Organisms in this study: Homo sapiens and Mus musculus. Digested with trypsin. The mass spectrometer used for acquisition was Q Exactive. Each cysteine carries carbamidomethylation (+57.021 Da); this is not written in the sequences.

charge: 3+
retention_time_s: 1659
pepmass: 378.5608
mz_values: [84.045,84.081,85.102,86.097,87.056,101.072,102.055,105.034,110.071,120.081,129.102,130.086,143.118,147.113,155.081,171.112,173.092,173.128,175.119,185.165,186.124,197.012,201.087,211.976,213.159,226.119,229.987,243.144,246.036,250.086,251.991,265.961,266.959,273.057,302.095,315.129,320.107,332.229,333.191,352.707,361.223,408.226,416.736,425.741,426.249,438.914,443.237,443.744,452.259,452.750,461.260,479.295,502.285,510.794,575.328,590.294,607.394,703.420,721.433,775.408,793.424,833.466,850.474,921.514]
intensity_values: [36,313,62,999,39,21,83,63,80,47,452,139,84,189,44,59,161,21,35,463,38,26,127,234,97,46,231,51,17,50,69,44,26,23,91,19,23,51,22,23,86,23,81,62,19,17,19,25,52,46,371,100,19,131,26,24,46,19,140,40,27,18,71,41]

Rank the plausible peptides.
LVAENKFGKK
Posterior probability: 99%
Alternative assignments: n/a

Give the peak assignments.
imm E-H2O = 84.05 | imm K-NH3 = 84.08 | imm L/I = 86.10 | imm N = 87.06 | imm E = 102.06 | imm F = 120.08 | y1-H2O = 129.10 | y1-NH3 = 130.09 | int. VA-CO = 143.12 | y1 = 147.11 | int. VA = 171.11 | int. AE-CO = 173.09 | a2 = 185.17 | int. GK = 186.12 | int. AE = 201.09 | b2 = 213.16 | int. NK = 243.14 | int. AEN = 315.13 | y3 = 332.23 | int. KFG = 333.19 | y6-NH3^2 = 352.71 | y6^2 = 361.22 | y7-H2O^2 = 416.74 | y7^2 = 425.74 | y8-H2O^2 = 452.26 | y8-NH3^2 = 452.75 | y8^2 = 461.26 | y4 = 479.30 | y9-NH3^2 = 502.29 | y9^2 = 510.79 | y5 = 607.39 | y6 = 721.43 | y7 = 850.47 | y8 = 921.51

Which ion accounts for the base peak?
Ion imm L/I is the peak at m/z 86.097: the immonium ion of leucine or isoleucine.